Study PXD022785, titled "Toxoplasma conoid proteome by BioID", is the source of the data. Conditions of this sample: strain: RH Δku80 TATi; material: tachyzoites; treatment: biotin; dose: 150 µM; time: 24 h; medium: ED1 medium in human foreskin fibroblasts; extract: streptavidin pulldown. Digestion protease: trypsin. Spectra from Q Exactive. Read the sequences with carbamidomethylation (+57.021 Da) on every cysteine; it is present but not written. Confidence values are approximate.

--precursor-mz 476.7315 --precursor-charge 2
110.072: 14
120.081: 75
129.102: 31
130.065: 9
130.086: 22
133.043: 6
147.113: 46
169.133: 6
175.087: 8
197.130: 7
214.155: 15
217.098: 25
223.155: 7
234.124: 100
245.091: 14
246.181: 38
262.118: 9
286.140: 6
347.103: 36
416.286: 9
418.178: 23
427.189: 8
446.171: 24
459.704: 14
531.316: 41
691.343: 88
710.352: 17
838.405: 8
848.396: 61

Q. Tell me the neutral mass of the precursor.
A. From (m/z − 1.00728) × 2 we get 951.448 Da.

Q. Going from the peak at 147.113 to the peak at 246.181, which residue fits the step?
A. The peaks are 99.068 apart, matching valine (V) with residue mass 99.068.

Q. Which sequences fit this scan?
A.
#1 NFCDAVVK: 0.99

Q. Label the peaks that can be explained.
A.
y1+: 147.113
y2+: 246.181
y4+: 416.286
y5+: 531.316
y6+: 691.343
y7+: 838.405
b2+: 262.118
y1-H2O+: 129.102
y1-NH3+: 130.086
b2-NH3+: 245.091
a2+: 234.124
internal-DAV: 286.140
internal-CDA: 347.103
internal-CDAV: 446.171
imm. F: 120.081
imm. C(cam): 133.043

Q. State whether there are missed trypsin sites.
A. Zero missed sites.

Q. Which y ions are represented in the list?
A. y1, y2, y4, y5, y6 and y7.